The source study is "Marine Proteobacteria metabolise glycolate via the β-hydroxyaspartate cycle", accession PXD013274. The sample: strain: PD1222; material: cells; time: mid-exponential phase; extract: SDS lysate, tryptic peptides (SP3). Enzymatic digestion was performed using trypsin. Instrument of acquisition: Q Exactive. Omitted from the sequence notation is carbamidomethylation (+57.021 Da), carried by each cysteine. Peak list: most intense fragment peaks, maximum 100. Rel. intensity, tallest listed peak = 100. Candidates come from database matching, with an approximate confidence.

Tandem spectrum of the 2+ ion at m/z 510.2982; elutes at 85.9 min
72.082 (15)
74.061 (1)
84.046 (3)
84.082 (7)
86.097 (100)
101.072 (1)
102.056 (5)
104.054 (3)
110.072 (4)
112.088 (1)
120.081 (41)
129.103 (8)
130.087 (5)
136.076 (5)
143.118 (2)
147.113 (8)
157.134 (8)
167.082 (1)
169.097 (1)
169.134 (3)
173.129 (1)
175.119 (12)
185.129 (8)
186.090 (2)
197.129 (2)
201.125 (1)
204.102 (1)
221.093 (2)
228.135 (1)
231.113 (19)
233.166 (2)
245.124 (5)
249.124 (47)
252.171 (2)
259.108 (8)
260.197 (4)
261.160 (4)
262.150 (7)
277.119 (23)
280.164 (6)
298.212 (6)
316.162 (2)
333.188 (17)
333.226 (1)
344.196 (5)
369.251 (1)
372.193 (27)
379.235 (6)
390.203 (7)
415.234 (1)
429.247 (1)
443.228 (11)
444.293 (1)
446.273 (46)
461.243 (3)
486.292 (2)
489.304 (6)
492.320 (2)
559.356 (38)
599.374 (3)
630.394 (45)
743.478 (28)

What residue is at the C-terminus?
Arginine (R).

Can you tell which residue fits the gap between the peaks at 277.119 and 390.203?
A gap of 113.084 fits leucine or isoleucine (L/I), residue mass 113.084.

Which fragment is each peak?
84.05 Imm-E-H2O, 86.10 Imm-L/I, 102.06 a1, 112.09 Imm-R-NH3, 120.08 Imm-F, 157.13 LA-CO internal, 175.12 y1, 185.13 LA internal, 233.17 FL-CO internal, 245.12 y2-NH3, 249.12 a2, 259.11 b2-H2O, 261.16 FL internal, 262.15 y2, 277.12 b2, 298.21 LAI internal, 316.16 y3-NH3, 333.19 y3, 369.25 AILA internal, 372.19 b3-H2O, 390.20 b3, 429.25 y4-NH3, 443.23 b4-H2O, 446.27 y4, 461.24 b4, 559.36 y5, 630.39 y6, 743.48 y7

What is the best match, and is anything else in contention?
EFLAILASR
P(correct): 99%

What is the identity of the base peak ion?
The ion observed at m/z 86.097 is Imm-L/I. It represents the immonium ion of leucine or isoleucine.

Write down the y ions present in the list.
y1, y2, y3, y4, y5, y6 and y7.